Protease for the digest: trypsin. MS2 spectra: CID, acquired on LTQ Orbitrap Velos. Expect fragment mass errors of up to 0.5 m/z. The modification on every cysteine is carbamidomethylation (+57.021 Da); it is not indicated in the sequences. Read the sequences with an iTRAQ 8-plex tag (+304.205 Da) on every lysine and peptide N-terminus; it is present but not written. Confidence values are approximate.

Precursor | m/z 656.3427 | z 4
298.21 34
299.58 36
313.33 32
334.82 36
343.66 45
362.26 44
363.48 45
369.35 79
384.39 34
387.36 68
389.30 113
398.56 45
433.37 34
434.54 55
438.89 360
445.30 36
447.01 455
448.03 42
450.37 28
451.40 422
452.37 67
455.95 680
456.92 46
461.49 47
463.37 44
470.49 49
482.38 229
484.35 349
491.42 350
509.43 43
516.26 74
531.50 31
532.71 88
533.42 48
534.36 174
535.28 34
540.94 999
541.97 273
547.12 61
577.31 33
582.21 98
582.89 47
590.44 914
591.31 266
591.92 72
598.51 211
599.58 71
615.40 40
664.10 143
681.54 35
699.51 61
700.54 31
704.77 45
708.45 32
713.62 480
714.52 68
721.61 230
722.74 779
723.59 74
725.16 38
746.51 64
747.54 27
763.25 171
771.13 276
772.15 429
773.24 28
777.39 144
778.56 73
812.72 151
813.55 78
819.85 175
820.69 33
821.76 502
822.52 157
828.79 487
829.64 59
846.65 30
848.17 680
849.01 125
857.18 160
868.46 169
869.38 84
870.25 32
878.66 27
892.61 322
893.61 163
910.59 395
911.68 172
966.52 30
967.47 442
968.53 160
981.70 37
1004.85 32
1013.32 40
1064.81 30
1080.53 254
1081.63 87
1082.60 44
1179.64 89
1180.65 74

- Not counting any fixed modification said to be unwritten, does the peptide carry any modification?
  No.

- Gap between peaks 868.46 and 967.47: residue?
  The step is 99.01; valine (V) has residue mass 99.07 and matches it.

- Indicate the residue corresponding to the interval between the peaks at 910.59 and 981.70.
  That is a gap of 71.11, so it matches alanine (A) (residue mass 71.04).

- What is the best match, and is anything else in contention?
  #1 GADCCVLVFDVTAPNTFK (confidence 0.99)

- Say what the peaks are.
  722.74 y10^2, 455.95 y5^2, 848.17 b13-18^2, 821.76 b12^2, 828.79 y12^2, 967.47 b6, 772.15 y11^2, 451.40 y1, 910.59 y5, 491.42 y6^2, 892.61 y5-18, 771.13 b11^2, 1080.53 b7, 721.61 b10^2, 598.51 y2, 911.68 y5 iso1, 868.46 b5, 857.18 b13^2, 968.53 b6 iso1, 812.72 b12-18^2, 664.10 b9^2, 1179.64 b8, 1081.63 b7 iso1, 869.38 b5 iso1, 1180.65 b8 iso1, 599.58 y2 iso1, 452.37 y1 iso1, 699.51 y3, 362.26 b1, 981.70 y6, 708.45 b4, 700.54 y3 iso1

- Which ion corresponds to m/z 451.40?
  Peak at m/z 451.40, assigned y1: the last residue (K), charge 1+.

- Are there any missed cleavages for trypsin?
  It has none.